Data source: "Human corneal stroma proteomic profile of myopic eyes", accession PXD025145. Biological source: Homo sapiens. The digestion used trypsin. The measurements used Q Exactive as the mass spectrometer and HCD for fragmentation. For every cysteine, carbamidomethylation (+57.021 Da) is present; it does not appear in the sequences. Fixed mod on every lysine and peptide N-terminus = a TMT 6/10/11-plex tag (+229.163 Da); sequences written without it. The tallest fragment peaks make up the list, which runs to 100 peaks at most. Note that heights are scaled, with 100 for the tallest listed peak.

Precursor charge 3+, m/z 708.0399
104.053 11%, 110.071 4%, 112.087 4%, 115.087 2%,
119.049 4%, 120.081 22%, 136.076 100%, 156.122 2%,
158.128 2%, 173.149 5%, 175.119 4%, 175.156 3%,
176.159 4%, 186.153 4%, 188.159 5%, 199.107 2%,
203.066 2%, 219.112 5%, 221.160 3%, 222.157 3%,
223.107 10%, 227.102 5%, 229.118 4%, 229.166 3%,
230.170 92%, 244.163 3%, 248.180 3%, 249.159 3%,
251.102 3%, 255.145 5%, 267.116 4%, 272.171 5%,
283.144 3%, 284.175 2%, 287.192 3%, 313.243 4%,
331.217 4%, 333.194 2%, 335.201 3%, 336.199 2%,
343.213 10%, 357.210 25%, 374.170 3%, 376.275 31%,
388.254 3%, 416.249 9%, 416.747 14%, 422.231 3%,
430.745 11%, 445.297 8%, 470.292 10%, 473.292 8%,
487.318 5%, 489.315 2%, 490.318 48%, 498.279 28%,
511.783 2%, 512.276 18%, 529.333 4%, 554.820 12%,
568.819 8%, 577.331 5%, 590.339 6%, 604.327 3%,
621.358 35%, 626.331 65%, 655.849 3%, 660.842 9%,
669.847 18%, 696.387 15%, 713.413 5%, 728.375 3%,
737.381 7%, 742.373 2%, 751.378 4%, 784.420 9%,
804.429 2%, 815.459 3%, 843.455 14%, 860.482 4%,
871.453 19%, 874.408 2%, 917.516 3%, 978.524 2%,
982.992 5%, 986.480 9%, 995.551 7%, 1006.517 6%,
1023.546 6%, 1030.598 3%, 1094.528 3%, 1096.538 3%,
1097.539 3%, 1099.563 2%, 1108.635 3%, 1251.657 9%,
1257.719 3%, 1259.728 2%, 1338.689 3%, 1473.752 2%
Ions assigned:
y1 376.275
y2 490.318
y3 621.358
y4 784.420
y5 871.453
y6 986.480
y7 1099.563
b1 331.217
b2 487.318
b2²⁺ 244.163
b4 713.413
b4²⁺ 357.210
b5 860.482
b5²⁺ 430.745
b6 1023.546
b6²⁺ 512.276
b7²⁺ 568.819
b8 1251.657
b8²⁺ 626.331
b9 1338.689
b9²⁺ 669.847
b10²⁺ 751.378
y2-NH3 473.292
y3-NH3 604.327
b2-NH3 470.292
b3-NH3²⁺ 284.175
b4-NH3 696.387
b5-NH3 843.455
b5-NH3²⁺ 422.231
b6-NH3 1006.517
b9-H2O²⁺ 660.842
b10-H2O²⁺ 742.373
a6 995.551
internal PE-CO 199.107
internal N[Deamidated]S 203.066
internal SY-CO 223.107
internal PE 227.102
internal LN[Deamidated] 229.118
internal SY 251.102
internal PEF 374.170
M immonium 104.053
R-NH3 immonium 112.087
F immonium 120.081
Y immonium 136.076
tag ion 230.170
Leading candidate: TRPEFYLN[Deamidated]SYMNK (prob. 99%)
Molecular formula: C91[13C]8H150N20[15N]2O27S | Precursor error: +0.4 ppm | Intensity explained: 74% | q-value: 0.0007 | Protein: Collagen alpha-3(VI) chain (COL6A3, P12111) | Protein positions: 1076-1088 | Protein's organism: Homo sapiens | Measured neutral mass: 2121.098 Da